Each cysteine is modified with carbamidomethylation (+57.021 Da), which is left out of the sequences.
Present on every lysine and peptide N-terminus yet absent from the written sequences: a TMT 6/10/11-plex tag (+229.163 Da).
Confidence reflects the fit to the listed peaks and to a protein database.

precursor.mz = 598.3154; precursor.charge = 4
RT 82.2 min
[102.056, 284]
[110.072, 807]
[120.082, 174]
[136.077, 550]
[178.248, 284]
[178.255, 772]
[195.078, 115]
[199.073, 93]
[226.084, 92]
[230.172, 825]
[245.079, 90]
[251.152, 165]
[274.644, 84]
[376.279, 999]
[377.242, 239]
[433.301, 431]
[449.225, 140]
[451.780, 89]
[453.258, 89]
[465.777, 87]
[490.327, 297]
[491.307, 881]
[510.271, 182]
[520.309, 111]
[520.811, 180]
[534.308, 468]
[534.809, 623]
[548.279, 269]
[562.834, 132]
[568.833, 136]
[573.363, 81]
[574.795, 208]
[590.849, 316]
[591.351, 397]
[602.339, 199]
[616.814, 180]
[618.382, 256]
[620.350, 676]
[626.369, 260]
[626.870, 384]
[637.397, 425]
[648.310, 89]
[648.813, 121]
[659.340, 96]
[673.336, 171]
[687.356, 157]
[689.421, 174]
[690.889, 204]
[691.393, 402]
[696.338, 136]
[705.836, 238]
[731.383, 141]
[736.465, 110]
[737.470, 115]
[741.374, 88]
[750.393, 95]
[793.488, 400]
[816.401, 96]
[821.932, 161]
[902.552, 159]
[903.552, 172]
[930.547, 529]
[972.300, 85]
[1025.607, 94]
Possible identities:
1. FIFVGHHLAEM(ox)NEEDK | high
Formula: C102[13C]8H166N24[15N]2O31S; Error: +7.6 ppm; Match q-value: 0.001
Peak assignments:
[102.056, 284] "Imm-E"
[110.072, 807] "Imm-H"
[120.082, 174] "Imm-F"
[136.077, 550] "unassigned"
[178.248, 284] "unassigned"
[178.255, 772] "unassigned"
[195.078, 115] "unassigned"
[199.073, 93] "unassigned"
[226.084, 92] "unassigned"
[230.172, 825] "tag ion"
[245.079, 90] "int(ED)"
[251.152, 165] "int(HL)"
[274.644, 84] "unassigned"
[376.279, 999] "y1"
[377.242, 239] "b1"
[433.301, 431] "unassigned"
[449.225, 140] "unassigned"
[451.780, 89] "unassigned"
[453.258, 89] "unassigned"
[465.777, 87] "b6(2+)"
[490.327, 297] "b2"
[491.307, 881] "y2"
[510.271, 182] "unassigned"
[520.309, 111] "unassigned"
[520.811, 180] "unassigned"
[534.308, 468] "b7(2+)"
[534.809, 623] "b7(2+) iso1"
[548.279, 269] "unassigned"
[562.834, 132] "unassigned"
[568.833, 136] "unassigned"
[573.363, 81] "unassigned"
[574.795, 208] "unassigned"
[590.849, 316] "b8(2+)"
[591.351, 397] "b8(2+) iso1"
[602.339, 199] "y3-H2O"
[616.814, 180] "unassigned"
[618.382, 256] "unassigned"
[620.350, 676] "y3"
[626.369, 260] "b9(2+)"
[626.870, 384] "b9(2+) iso1"
[637.397, 425] "b3"
[648.310, 89] "unassigned"
[648.813, 121] "unassigned"
[659.340, 96] "unassigned"
[673.336, 171] "unassigned"
[687.356, 157] "unassigned"
[689.421, 174] "unassigned"
[690.889, 204] "b10(2+)"
[691.393, 402] "unassigned"
[696.338, 136] "unassigned"
[705.836, 238] "unassigned"
[731.383, 141] "y4-H2O"
[736.465, 110] "b4"
[737.470, 115] "unassigned"
[741.374, 88] "unassigned"
[750.393, 95] "unassigned"
[793.488, 400] "b5"
[816.401, 96] "unassigned"
[821.932, 161] "unassigned"
[902.552, 159] "a6"
[903.552, 172] "a6 iso1"
[930.547, 529] "b6"
[972.300, 85] "unassigned"
[1025.607, 94] "unassigned"

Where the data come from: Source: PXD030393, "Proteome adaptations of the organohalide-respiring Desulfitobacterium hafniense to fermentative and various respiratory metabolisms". Sample from Desulfitobacterium hafniense DCB-2. Digestion was done with trypsin. Tandem mass spectra were obtained on Orbitrap Fusion Lumos by means of HCD fragmentation.